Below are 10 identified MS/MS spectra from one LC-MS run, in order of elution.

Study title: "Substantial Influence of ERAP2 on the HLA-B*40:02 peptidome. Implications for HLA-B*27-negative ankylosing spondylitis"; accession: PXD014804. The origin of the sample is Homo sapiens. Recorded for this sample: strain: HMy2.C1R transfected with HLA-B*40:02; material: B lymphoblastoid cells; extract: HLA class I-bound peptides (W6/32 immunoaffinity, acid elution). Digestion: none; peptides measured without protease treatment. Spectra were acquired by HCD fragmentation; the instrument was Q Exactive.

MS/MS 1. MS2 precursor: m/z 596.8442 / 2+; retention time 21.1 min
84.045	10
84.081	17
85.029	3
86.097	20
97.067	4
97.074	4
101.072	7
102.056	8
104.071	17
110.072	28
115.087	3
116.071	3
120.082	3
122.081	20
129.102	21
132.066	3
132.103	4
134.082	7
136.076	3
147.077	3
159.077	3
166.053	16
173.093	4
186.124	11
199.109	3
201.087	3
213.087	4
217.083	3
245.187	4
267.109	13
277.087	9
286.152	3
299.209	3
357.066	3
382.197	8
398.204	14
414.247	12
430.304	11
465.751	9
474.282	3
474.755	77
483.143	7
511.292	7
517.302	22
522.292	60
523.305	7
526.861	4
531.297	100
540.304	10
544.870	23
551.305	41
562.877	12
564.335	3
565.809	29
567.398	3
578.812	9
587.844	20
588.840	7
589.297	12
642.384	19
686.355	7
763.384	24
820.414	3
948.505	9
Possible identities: {"REKHPDGKIL": 0.99}
Fragment annotation:
132.103: y1
245.187: y2
430.304: y4
642.384: y6
286.152: b2
414.247: b3
551.305: b4
763.384: b6
382.197: b6++
820.414: b7
948.505: b8
474.755: b8++
531.297: b9++
465.751: b8-H2O++
522.292: b9-H2O++
587.844: parent-H2O++
186.124: internal GK
213.087: internal PD
299.209: internal GKI
398.204: internal PDGK
511.292: internal PDGKI
84.045: imm(E-H2O)
84.081: imm(K-NH3)
86.097: imm(L/I)
102.056: imm(E)
110.072: imm(H)

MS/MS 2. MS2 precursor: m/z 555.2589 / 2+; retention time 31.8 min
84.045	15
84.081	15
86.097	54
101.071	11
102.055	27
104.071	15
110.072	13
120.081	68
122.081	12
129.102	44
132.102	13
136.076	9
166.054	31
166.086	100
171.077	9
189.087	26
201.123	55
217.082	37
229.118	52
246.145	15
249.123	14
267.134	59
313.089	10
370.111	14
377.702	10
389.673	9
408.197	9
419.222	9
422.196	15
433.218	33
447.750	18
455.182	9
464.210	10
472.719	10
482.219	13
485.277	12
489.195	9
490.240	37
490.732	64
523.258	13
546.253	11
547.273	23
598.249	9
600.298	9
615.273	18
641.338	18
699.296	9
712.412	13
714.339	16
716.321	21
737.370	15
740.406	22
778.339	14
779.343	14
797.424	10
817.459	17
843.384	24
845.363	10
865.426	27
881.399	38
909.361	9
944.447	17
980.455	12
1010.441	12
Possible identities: {"VEKQDNETF": 0.99}
Fragment annotation:
166.086: y1
267.134: y2
881.399: y7
1010.441: y8
229.118: b2
600.298: b5
714.339: b6
843.384: b7
422.196: b7++
472.719: b8++
249.123: y2-H2O
464.210: b8-NH3++
201.123: a2
546.253: parent-H2O++
84.045: imm(E-H2O)
84.081: imm(K-NH3)
101.071: imm(Q)
102.055: imm(E)
120.081: imm(F)

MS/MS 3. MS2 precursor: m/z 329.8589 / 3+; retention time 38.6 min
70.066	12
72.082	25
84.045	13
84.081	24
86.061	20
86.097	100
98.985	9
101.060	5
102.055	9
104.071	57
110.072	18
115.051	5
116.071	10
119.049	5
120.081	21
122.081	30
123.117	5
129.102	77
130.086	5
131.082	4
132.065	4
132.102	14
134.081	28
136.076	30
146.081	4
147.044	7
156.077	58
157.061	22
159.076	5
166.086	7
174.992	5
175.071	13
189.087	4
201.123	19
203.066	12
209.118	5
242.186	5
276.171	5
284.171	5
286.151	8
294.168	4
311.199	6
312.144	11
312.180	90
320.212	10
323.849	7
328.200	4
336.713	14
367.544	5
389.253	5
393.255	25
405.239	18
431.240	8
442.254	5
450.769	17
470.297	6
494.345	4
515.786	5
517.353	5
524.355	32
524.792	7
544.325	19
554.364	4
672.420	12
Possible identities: {"SDIKLFKH": 0.99}
Fragment annotation:
156.077: y1
284.171: y2
431.240: y3
544.325: y4
672.420: y5
336.713: y5++
393.255: y6++
450.769: y7++
203.066: b2
328.200: y5-NH3++
442.254: y7-NH3++
175.071: a2
389.253: internal KLF
470.297: internal DIKL
517.353: internal KLFK
84.081: imm(K-NH3)
86.097: imm(L/I)
110.072: imm(H)
120.081: imm(F)

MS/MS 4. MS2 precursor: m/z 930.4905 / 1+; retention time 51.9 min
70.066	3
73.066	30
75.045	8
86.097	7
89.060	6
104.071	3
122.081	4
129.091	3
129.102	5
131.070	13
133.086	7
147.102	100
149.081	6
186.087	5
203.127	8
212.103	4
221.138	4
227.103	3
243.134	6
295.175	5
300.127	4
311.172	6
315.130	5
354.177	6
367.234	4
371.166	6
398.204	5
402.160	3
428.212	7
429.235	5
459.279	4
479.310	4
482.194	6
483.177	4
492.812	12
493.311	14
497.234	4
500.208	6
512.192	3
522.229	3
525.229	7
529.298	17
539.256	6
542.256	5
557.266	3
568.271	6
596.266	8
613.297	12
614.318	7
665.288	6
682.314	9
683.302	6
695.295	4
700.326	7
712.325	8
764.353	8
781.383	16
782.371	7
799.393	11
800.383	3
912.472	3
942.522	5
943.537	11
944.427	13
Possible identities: {"LEGQNASVL": 0.99}
Fragment annotation:
243.134: b2
428.212: b4
542.256: b5
613.297: b6
700.326: b7
799.393: b8
614.318: y6-NH3
800.383: y8-NH3
525.229: b5-NH3
596.266: b6-NH3
682.314: b7-H2O
683.302: b7-NH3
781.383: b8-H2O
782.371: b8-NH3
912.472: parent-H2O
315.130: internal EGQ
371.166: internal GQNA
86.097: imm(L/I)

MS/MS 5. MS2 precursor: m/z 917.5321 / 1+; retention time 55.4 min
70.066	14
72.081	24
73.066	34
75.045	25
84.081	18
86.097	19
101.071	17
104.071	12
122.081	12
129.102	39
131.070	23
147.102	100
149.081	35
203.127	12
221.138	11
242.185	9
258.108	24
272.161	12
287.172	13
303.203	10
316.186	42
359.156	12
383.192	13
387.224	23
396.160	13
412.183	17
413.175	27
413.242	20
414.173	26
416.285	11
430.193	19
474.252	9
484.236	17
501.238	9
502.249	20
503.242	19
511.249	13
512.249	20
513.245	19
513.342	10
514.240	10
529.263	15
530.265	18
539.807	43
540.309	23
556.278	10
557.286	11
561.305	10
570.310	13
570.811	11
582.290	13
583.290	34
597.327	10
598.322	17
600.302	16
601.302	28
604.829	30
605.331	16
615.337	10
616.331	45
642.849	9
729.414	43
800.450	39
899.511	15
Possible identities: {"TETGILKGV": 0.90}
Fragment annotation:
303.203: y3
416.285: y4
502.249: b5
615.337: b6
800.450: b8
484.236: b5-H2O
597.327: b6-H2O
474.252: a5
899.511: parent-H2O
72.081: imm(V)
84.081: imm(K-NH3)
86.097: imm(L/I)

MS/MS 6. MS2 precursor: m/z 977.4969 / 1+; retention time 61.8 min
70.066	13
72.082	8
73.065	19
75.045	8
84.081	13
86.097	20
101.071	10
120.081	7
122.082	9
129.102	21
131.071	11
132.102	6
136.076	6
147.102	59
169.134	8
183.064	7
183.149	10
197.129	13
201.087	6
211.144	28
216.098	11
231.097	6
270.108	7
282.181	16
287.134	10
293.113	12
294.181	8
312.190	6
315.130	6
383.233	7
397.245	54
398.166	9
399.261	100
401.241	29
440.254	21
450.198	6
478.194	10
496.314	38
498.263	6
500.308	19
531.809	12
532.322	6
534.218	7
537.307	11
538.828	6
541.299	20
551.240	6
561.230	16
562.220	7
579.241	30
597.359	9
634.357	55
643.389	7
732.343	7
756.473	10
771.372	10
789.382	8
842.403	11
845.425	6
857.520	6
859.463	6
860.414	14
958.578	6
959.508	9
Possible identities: {"YEGQTPLAV": 0.99}
Fragment annotation:
399.261: y4
500.308: y5
293.113: b2
478.194: b4
579.241: b5
789.382: b7
860.414: b8
561.230: b5-H2O
562.220: b5-NH3
771.372: b7-H2O
842.403: b8-H2O
450.198: a4
282.181: internal PLA
287.134: internal GQT
294.181: internal TPL-H2O
312.190: internal TPL
315.130: internal EGQ
440.254: internal QTPL
70.066: imm(P)
72.082: imm(V)
86.097: imm(L/I)
101.071: imm(Q)
136.076: imm(Y)

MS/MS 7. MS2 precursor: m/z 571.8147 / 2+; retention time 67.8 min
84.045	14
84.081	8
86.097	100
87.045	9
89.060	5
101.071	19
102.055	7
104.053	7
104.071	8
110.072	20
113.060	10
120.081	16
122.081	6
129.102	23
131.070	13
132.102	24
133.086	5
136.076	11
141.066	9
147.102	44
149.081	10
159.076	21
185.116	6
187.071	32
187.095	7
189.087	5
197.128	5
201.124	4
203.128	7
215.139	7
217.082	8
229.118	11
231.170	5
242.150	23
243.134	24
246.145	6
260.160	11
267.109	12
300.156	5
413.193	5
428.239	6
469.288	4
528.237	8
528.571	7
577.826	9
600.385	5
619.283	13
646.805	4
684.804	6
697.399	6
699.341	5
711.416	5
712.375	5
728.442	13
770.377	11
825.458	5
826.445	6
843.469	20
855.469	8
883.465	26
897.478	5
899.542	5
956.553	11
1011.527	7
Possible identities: {"GELDQRALQL": 0.99}
Fragment annotation:
132.102: y1
260.160: y2
600.385: y5
728.442: y6
843.469: y7
956.553: y8
187.071: b2
300.156: b3
699.341: b6
770.377: b7
883.465: b8
1011.527: b9
242.150: y2-H2O
243.134: y2-NH3
711.416: y6-NH3
825.458: y7-H2O
826.445: y7-NH3
159.076: a2
855.469: a8
201.124: internal LD-CO
229.118: internal LD
469.288: internal QRAL
84.045: imm(E-H2O)
86.097: imm(L/I)
101.071: imm(Q)
102.055: imm(E)

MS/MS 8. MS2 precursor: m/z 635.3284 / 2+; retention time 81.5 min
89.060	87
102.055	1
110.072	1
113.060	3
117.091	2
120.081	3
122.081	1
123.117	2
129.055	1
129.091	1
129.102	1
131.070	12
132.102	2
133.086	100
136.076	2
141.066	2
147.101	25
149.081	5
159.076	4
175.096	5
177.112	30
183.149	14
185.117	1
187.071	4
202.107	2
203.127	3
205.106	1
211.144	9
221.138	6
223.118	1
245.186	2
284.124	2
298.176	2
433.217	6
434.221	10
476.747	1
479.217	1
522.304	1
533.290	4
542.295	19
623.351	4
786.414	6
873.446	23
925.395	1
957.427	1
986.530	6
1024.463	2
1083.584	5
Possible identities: {"GEPLSYTRFSL": 0.99}
Fragment annotation:
132.102: y1
522.304: y4
623.351: y5
786.414: y6
873.446: y7
986.530: y8
1083.584: y9
542.295: y9++
187.071: b2
284.124: b3
533.290: y9-H2O++
159.076: a2
102.055: imm(E)
120.081: imm(F)
136.076: imm(Y)

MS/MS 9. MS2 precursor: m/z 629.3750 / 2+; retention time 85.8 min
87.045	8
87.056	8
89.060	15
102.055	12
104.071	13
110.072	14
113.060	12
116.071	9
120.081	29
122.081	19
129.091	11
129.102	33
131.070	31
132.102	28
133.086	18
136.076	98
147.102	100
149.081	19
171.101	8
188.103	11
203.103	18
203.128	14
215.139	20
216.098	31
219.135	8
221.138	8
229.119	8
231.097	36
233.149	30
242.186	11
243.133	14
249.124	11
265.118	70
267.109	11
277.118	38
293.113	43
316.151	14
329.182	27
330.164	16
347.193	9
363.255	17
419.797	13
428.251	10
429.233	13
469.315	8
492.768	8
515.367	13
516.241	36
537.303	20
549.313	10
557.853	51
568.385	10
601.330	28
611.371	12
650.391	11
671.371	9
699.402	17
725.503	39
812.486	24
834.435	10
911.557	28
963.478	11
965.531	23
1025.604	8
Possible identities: {"TEIKNLLVNTL": 0.99}
Fragment annotation:
132.102: y1
233.149: y2
347.193: y3
231.097: b2
699.402: b6
812.486: b7
911.557: b8
1025.604: b9
215.139: y2-H2O
329.182: y3-H2O
330.164: y3-NH3
428.251: y4-H2O
429.233: y4-NH3
203.103: a2
469.315: internal IKNL
87.056: imm(N)
102.055: imm(E)
Apparently also in the isolation window: YESDILKNYL, charge 2, m/z 629.32; its peaks: b2 293.113, y4 537.303, y5 650.391, b8 963.478, y8 965.531

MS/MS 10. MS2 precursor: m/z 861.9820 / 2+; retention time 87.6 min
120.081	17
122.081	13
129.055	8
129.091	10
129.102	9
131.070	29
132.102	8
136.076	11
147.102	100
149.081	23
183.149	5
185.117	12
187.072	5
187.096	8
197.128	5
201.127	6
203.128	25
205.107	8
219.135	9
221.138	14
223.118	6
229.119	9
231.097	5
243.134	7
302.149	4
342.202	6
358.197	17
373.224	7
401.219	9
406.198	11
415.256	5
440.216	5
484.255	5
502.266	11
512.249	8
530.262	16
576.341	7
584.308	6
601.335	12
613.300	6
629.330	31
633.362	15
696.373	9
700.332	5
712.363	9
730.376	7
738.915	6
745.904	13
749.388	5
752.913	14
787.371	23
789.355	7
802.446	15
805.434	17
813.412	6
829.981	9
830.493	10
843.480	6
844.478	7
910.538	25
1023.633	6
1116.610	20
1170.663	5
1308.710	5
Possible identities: {"IPDGGLM[Oxidation]LPLREPVVT": 0.90}
Fragment annotation:
219.135: y2
415.256: y4
910.538: y8
1023.633: y9
1170.663: y10
805.434: y15++
440.216: b5
700.332: b7
813.412: b8
1308.710: b12
752.913: b14++
802.446: b15++
201.127: y2-H2O
633.362: y11-H2O++
183.149: a2
829.981: parent-CH4SO++